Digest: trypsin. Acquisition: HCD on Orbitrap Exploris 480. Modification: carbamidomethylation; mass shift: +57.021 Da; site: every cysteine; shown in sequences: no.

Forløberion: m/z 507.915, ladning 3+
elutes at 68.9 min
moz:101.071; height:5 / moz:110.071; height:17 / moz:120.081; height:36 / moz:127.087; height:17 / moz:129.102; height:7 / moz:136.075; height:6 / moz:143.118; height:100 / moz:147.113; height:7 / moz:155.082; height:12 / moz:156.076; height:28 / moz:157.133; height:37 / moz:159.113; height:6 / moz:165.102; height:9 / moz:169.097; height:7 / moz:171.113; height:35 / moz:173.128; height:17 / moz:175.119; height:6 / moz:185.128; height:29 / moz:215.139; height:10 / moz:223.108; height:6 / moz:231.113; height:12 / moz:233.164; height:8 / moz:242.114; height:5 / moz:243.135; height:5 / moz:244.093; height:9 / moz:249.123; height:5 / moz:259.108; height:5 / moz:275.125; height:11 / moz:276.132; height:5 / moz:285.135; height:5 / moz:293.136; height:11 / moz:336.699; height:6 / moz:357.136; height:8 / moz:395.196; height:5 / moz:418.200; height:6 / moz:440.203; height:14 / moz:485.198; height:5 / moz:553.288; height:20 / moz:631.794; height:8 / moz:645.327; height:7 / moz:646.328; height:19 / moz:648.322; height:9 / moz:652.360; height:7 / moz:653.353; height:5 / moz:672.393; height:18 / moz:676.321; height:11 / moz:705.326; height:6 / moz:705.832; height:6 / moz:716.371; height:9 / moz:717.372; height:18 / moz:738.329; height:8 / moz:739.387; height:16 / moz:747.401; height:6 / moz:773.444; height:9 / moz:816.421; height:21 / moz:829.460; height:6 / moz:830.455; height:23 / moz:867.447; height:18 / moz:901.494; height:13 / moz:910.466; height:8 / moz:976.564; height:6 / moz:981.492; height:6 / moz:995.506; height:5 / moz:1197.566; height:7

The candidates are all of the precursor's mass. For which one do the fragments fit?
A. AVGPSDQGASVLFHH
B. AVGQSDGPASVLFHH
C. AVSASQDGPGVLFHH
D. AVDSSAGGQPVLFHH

Result: A, AVGPSDQGASVLFHH. Matched b and y ions stand at 11 for A, 8 for B, 7 for C and 7 for D.

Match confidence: 90%
Peaks accounted for: 143.118 [a(2)], 120.081 [Imm-F], 171.113 [b(2)], 156.076 [y(1)], 553.288 [y(4)], 867.447 [y(8)], 110.071 [Imm-H], 739.387 [y(6)], 440.203 [y(3)], 293.136 [y(2)], 676.321 [y(13)++], 275.125 [y(2)-H2O], 1197.566 [y(11)], 652.360 [y(5)], 242.114 [internal GPS], 485.198 [internal PSDQG], 101.071 [Imm-Q], 995.506 [y(9)]